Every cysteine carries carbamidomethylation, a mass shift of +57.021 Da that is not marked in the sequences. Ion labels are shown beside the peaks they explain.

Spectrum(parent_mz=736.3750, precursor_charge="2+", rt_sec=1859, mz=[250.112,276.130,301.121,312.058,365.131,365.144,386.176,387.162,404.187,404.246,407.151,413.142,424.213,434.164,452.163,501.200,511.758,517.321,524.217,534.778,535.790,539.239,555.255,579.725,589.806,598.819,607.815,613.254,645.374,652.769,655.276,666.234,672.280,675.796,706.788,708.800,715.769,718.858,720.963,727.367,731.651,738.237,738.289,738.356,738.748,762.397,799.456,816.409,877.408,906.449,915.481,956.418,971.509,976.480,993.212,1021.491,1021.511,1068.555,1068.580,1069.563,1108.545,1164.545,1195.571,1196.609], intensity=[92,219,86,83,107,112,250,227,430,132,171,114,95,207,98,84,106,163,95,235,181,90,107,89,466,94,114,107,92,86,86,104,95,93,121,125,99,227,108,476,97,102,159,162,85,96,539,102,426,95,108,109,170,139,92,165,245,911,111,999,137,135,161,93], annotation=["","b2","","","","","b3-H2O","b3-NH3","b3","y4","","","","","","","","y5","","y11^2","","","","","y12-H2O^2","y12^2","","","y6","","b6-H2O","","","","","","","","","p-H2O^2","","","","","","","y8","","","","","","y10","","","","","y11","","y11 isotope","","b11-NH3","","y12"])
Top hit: QFQPGDGPQILGSK, 90%
Chemical formula: C65H102N18O21; Calculated monoisotopic mass: 1470.7467 Da; Mass error: -7.6 ppm; Matched intensity: 50%; Bonds covered: 7 of 13

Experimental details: The proteins were cleaved with trypsin. Spectra were acquired on timsTOF Pro.